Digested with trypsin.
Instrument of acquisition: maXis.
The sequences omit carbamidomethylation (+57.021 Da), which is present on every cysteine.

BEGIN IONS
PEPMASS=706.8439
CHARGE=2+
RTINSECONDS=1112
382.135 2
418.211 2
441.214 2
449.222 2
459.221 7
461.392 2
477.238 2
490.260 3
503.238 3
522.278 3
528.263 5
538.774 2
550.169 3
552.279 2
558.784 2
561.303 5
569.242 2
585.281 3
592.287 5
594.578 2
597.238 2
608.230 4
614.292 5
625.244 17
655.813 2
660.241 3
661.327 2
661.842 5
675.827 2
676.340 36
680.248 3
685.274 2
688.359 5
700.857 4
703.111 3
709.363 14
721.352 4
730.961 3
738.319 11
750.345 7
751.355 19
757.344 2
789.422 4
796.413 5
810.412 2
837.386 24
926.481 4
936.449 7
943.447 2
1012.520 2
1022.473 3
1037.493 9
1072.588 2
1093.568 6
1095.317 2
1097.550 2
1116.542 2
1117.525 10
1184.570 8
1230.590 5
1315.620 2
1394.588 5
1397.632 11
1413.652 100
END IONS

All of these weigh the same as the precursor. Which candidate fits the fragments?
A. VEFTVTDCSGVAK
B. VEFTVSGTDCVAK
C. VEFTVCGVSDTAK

Final answer: B, VEFTVSGTDCVAK.

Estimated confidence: near certain, 99%
Matched peaks: 459.221 = b4-H2O; 477.238 = b4; 592.287 = y5; 750.345 = y7; 837.386 = y8; 936.449 = b9; 1037.493 = y10; 1184.570 = y11